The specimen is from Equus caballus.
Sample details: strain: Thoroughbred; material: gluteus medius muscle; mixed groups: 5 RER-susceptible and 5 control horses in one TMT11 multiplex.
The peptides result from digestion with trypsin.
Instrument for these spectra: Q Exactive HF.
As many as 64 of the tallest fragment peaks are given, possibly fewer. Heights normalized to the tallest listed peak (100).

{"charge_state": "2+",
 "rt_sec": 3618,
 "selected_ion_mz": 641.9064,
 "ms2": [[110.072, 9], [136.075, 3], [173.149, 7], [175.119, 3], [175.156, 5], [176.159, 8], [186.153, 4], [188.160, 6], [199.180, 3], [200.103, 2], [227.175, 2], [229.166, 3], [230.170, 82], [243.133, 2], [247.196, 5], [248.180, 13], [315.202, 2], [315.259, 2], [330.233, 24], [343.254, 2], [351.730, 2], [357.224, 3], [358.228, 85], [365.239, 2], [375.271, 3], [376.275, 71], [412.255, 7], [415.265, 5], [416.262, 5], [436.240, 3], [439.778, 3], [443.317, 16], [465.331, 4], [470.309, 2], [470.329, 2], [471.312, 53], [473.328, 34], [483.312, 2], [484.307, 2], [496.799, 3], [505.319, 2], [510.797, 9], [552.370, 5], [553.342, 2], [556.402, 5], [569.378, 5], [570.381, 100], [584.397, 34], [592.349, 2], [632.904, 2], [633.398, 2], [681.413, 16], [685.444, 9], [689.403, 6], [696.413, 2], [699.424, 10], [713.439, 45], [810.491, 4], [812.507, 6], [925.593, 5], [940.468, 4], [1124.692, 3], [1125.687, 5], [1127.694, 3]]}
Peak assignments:
y1 +K[TMT6plex]: 376.275
y2 +P: 473.328
y3 +P: 570.381
y4 +E: 699.424
y5 +I: 812.507
y6 +I: 925.593
b1 +[TMT6plex]-Q: 358.228
b2 +I: 471.312
b3 +I: 584.397
b4 +E: 713.439
b5 +P: 810.491
y3-18: 552.370
y4-18: 681.413
b4-17: 696.413
a1: 330.233
a2: 443.317
a3: 556.402
a4: 685.444
precursor-18^2: 632.904
precursor-17^2: 633.398
internal-II-28: 199.180
internal-II: 227.175
internal-IE: 243.133
intact tag: 230.170
First choice: [TMT6plex]-QIIEPPK[TMT6plex] (0.99)
Formula: C54[13C]8H105N11[15N]2O15
Theoretical neutral mass: 1281.8062 Da
Explained intensity: 79%
Cleavages seen: 6 of 6
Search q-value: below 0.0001
From protein: Myosin-binding protein C, slow-type (MYBPC1, A0A3Q2L3W6)
Taxon: Equus caballus
Precursor neutral mass: 1281.798 Da
Stretches of unproven order: none